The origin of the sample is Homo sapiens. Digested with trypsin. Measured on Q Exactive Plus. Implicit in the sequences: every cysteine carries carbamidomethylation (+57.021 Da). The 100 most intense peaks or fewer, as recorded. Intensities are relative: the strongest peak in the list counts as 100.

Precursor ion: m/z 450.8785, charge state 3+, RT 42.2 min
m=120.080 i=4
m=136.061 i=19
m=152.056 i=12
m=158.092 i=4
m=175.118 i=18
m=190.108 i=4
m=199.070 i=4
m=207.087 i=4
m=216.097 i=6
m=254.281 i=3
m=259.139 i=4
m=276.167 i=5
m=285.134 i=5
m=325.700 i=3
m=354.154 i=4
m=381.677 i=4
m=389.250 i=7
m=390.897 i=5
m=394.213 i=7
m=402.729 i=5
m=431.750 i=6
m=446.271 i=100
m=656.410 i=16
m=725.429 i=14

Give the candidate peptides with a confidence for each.
1) NEFHS(ph)PIGLTR (0.99)

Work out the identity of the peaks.
immonium F 120.080
y1-NH3 158.092
y1 175.118
a2 216.097
y2-NH3 259.139
y2 276.167
internal FH 285.134
y3 389.250
y8-H3PO4++ 431.750
y4 446.271
y6 656.410
y7-H3PO4 725.429